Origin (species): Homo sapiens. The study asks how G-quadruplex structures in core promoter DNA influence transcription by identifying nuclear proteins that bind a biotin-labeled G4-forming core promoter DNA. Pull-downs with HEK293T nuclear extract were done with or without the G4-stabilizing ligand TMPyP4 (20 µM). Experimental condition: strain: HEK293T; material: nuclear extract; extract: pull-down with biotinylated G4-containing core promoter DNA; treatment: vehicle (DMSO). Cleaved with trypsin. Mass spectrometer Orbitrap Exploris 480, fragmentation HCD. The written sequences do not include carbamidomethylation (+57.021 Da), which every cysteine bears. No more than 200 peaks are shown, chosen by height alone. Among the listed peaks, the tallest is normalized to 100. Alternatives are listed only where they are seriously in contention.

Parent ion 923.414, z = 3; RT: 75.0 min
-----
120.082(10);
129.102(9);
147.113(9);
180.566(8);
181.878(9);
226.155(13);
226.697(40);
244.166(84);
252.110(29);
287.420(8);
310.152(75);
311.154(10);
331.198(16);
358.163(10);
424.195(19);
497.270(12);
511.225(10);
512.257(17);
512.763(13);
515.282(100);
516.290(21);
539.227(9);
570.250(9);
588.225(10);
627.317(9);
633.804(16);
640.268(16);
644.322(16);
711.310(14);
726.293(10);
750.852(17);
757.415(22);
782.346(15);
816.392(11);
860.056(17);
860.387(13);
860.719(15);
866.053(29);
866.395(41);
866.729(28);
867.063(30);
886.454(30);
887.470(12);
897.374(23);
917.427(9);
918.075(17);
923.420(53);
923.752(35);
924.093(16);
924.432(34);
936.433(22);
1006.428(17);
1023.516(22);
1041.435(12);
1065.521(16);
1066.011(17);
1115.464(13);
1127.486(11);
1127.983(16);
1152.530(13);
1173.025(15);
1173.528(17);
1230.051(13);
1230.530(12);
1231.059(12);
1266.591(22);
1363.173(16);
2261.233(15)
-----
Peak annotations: {"147.113": "y1", "244.166": "y2", "331.198": "y3", "515.282": "y5", "644.322": "y6", "757.415": "y7", "886.454": "y8", "1023.516": "y9", "512.257": "y9++", "1266.591": "y11", "633.804": "y11++", "750.852": "y13++", "936.433": "y16++", "1173.025": "y21++", "1230.051": "y22++", "866.053": "y23+++", "310.152": "b3", "424.195": "b4", "511.225": "b5", "640.268": "b6", "711.310": "b7", "782.346": "b8", "897.374": "b9", "570.250": "b11++", "1006.428": "b18++", "1127.486": "b20++", "129.102": "y1-H2O", "226.155": "y2-H2O", "497.270": "y5-H2O", "917.427": "precursor-H2O+++", "923.420": "precursor+++", "252.110": "internal HN", "358.163": "internal DLE", "120.082": "F immonium", "311.154": "b3 13C", "516.290": "y5 13C", "866.395": "y23+++ 13C", "866.729": "y23+++ 13C2", "867.063": "y23+++ 13C3", "923.752": "precursor+++ 13C", "924.093": "precursor+++ 13C2", "924.432": "precursor+++ 13C3", "1127.983": "b20++ 13C", "1173.528": "y21++ 13C"}
First choice: TAHNSEAADLEESFNEHELEPSSPK, very high
Monoisotopic mass: 2767.2209 Da
Share of listed intensity explained: 76%
Backbone bonds with an ion: 19 of 24
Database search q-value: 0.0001
Taxon: Homo sapiens
Precursor neutral mass: 2767.220 Da
Order not fixed by the main ion series: T1-A2, L10-E11, S13-F14, N15-E16, P21-S22